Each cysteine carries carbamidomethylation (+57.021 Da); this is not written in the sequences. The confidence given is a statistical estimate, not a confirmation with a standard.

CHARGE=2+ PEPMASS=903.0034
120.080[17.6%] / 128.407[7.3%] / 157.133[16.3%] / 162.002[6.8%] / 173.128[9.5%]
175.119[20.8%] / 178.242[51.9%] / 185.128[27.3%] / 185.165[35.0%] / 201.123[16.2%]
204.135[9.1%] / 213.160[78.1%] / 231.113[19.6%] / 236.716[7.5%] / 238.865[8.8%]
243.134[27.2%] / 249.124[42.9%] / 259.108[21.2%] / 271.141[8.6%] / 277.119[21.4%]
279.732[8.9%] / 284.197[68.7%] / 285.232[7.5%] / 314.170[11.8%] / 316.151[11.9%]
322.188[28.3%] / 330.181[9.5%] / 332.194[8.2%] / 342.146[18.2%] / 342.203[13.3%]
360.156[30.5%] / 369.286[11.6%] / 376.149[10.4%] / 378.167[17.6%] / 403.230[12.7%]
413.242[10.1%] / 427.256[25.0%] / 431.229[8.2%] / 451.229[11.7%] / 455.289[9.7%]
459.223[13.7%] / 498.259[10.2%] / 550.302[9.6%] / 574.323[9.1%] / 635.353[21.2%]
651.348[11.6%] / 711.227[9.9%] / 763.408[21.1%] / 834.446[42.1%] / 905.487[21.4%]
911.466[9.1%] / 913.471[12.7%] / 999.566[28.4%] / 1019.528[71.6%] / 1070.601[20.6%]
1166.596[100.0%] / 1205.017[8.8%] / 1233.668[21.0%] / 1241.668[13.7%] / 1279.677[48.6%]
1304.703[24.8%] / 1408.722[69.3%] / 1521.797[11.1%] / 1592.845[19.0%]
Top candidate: VLAIELFNAAQALEFR
How sure: firm
Modifications: none
Molecular formula: C84H133N21O23
Precursor mass error: +2.2 ppm
Share of listed intensity explained: 63%
Bonds covered: 13 of 15
Order not shown by the fragments: V1-L2, A12-L13
Peak assignments:
175.12 → y1 +R
322.19 → y2 +F
451.23 → y3 +E
635.35 → y5 +AL
763.41 → y6 +Q
834.45 → y7 +A
905.49 → y8 +A
1019.53 → y9 +N
1166.60 → y10 +F
1279.68 → y11 +L
1408.72 → y12 +E
1521.80 → y13 +I
1592.85 → y14 +A
213.16 → b2 +VL
284.20 → b3 +A
185.17 → a2
157.13 → int(LA-CO)
185.13 → int(LA)
243.13 → int(IE)
249.12 → int(EF-CO)
259.11 → int(EF-H2O)
271.14 → int(AAQ)
277.12 → int(EF)
314.17 → int(AIE)
427.26 → int(LAIE)
120.08 → imm F

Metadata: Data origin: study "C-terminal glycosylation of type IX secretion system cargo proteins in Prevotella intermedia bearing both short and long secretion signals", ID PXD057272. The sample derives from Prevotella intermedia ATCC 25611 = DSM 20706. Sample conditions: strain: ATCC 25611; medium: brain-heart infusion and tryptic soy broth with hemin, vitamin K and cysteine; time: 24 h growth. Proteins were digested with trypsin. Spectra were acquired on Orbitrap Fusion Lumos.